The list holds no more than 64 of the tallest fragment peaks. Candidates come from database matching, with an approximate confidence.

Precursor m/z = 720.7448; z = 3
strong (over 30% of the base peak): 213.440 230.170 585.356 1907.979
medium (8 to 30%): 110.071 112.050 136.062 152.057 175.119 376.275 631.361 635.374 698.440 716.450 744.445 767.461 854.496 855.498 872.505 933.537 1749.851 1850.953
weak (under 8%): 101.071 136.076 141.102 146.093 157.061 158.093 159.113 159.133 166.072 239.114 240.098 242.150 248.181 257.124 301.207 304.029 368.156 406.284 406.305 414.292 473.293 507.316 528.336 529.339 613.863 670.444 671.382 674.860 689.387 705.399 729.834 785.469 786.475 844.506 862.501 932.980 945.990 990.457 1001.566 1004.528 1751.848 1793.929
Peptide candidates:
1. K(tmt)DSAIQQQVANLQMK(tmt): 0.90
2. (tmt)-KDSAIQQQVANLQMK(tmt): 0.05
The site of the modification is ambiguous.
Modified residues: a TMT 6/10/11-plex tag on K1 and a TMT 6/10/11-plex tag on K15; Chemical formula: C87[13C]8H164N24[15N]2O28S; Calculated monoisotopic mass: 2159.2138 Da; Matched intensity: 28%; Bonds covered: 9 of 14; From protein: Cytoplasmic dynein 1 heavy chain 1 (DYNC1H1, Q14204); Species: Homo sapiens; Precursor neutral mass: 2159.213 Da
Fragment matches under the best match:
m/z 101.071: imm Q
m/z 230.170: whole tag
m/z 376.275: y1
m/z 473.293: b2
m/z 507.316: y2
m/z 631.361: b4
m/z 635.374: y3
m/z 716.450: a5
m/z 744.445: b5
m/z 844.506: a6
m/z 854.496: b6-18
m/z 862.501: y5
m/z 872.505: b6
m/z 933.537: y6

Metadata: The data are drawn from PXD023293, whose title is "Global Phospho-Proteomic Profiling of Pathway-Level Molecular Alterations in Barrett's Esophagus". The sample comes from Homo sapiens. The sample: material: esophageal biopsy; multiplexed: Barrett's esophagus, paired adjacent normal and non-Barrett's control biopsies. Digestion of the proteins employed trypsin. The instrument was Q Exactive HF-X. The software merged each recognised isotope cluster into one peak at charge 1.